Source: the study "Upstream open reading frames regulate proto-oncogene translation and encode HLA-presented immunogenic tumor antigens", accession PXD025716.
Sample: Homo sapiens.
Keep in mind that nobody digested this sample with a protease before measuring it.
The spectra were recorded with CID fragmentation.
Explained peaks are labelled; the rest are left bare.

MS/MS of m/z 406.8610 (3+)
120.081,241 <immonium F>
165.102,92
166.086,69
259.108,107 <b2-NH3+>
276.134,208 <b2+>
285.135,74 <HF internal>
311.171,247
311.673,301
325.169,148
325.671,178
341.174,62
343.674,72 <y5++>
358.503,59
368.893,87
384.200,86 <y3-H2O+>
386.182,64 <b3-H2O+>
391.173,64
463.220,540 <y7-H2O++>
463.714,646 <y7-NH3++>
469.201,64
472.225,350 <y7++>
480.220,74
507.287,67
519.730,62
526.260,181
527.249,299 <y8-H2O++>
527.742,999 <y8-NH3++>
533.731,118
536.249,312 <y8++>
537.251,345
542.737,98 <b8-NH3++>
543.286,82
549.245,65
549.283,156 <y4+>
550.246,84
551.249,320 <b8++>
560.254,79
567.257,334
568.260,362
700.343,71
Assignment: FQQEHFFHV
Conf.: 99%
Modified residues: none
Backbone bonds with an ion: 5 of 8
From protein: Neutrophil collagenase (MMP8, P22894)
Position in protein: 428-436